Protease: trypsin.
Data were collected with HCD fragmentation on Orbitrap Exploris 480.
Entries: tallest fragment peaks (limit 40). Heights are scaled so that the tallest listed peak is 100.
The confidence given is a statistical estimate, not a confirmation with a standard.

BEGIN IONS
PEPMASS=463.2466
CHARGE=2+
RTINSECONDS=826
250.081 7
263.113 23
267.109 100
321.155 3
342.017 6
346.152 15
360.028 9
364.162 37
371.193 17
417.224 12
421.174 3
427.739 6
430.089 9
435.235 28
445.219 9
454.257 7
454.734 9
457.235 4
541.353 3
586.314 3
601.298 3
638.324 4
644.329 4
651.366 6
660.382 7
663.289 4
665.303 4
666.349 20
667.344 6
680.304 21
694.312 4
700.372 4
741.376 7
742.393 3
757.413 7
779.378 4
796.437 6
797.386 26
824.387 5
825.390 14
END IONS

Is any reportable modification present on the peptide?
The answer is no.

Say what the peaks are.
y6 (666.349); y7 +M (797.386); b6 (680.304); b7 +V (779.378); b6-NH3 (663.289); prec-NH3 2+ (454.734)

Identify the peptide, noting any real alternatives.
KMGFTDVK (confidence 0.90)

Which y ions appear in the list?
y6 and y7.

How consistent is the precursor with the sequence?
The error is +5.1 ppm, given a calculated m/z of 463.2442.

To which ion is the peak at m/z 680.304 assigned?
The ion b6 accounts for m/z 680.304: the first 6 residues (KMGFTD), charge 1+.

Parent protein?
D-lysine 5,6-aminomutase, beta subunit (kamE, Q1D464), residues 45 to 52.